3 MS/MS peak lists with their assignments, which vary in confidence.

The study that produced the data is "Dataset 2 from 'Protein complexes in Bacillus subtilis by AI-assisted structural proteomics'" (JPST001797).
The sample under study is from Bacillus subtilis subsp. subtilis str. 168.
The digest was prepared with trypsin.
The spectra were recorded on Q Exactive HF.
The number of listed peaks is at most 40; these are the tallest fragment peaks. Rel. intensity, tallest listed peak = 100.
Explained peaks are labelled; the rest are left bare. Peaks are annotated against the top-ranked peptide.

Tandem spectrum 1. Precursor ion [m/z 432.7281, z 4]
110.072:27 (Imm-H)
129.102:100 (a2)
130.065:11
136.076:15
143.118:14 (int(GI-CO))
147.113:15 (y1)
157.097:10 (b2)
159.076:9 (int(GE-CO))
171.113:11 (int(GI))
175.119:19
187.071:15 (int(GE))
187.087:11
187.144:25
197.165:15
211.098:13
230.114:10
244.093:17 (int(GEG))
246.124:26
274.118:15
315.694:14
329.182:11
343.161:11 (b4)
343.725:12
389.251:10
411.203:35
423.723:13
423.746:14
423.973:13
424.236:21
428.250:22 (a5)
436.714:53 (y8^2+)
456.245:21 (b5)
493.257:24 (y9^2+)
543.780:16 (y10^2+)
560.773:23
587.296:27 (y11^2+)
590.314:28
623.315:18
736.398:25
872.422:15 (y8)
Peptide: VGEGIVSTIGSSDNHKK
Confidence: 0.98
Next best: none
Intensity explained: 51%
Bonds covered: 8 of 16
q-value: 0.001
Organism: Bacillus subtilis
Neutral mass: 1726.883 Da

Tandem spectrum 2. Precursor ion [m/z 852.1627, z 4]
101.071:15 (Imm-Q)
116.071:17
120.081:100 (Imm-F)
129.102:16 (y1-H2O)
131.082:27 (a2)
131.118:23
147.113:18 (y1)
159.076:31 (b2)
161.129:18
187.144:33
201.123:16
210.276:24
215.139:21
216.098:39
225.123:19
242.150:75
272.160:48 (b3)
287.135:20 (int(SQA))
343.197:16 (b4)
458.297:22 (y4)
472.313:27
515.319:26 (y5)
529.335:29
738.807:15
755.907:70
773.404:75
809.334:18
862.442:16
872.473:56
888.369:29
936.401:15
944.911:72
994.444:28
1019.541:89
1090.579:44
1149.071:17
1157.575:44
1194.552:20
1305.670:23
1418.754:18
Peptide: SAIANAEHNYEM[+15.9949]DVNNLVISQAFVDEGPTLK
Confidence: 0.60
Next best: none
Neutral mass: 3404.622 Da

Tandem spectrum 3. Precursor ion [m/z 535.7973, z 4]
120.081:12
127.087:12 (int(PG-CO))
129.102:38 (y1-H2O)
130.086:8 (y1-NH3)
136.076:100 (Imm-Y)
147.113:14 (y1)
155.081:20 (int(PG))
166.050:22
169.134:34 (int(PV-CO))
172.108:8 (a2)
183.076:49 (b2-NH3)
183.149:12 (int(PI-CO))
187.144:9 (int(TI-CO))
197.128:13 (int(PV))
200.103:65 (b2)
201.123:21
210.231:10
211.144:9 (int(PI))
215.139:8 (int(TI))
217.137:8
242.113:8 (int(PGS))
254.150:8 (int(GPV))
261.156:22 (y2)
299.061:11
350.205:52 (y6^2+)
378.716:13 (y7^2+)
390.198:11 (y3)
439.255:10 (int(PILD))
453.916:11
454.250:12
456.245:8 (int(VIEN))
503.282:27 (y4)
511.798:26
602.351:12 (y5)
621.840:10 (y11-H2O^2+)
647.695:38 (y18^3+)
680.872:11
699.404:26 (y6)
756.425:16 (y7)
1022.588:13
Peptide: AQPGSTIKPILDYGPVIENK
Confidence: 0.90
Next best: none
Intensity explained: 81%
Bonds covered: 8 of 19
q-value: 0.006
Organism: Bacillus subtilis
Neutral mass: 2139.160 Da